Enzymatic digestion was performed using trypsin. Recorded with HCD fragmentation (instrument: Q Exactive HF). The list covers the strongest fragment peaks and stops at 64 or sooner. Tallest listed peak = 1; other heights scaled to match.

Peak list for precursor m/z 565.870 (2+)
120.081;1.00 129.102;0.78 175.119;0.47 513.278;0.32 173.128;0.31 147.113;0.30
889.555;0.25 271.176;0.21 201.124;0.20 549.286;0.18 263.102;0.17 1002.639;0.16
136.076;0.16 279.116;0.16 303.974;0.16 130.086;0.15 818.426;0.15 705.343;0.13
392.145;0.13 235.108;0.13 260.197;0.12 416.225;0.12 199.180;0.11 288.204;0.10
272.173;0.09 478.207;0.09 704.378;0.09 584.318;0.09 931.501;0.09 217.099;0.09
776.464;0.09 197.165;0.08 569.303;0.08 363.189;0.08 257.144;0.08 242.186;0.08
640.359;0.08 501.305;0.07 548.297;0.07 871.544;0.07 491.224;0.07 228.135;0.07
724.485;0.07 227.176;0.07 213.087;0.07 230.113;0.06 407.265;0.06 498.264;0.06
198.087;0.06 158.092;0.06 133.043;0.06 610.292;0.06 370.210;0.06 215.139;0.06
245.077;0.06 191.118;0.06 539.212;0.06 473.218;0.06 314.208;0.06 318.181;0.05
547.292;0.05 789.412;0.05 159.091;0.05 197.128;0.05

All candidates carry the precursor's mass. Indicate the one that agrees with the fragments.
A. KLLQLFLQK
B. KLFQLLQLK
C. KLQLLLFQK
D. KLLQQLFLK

It is D, KLLQQLFLK. Series b and y, matched ions: 5 for A, 6 for B, 4 for C and 9 for D.

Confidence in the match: almost certain
Explained peaks:
F immonium 120.081
y1-H2O+ 129.102
y1+ 147.113
y7+ 889.555
y8+ 1002.639
y1-NH3+ 130.086
y2+ 260.197
y6+ 776.464
b2+ 242.186
b7+ 871.544
b6+ 724.485
y3+ 407.265
internal LQQ 370.210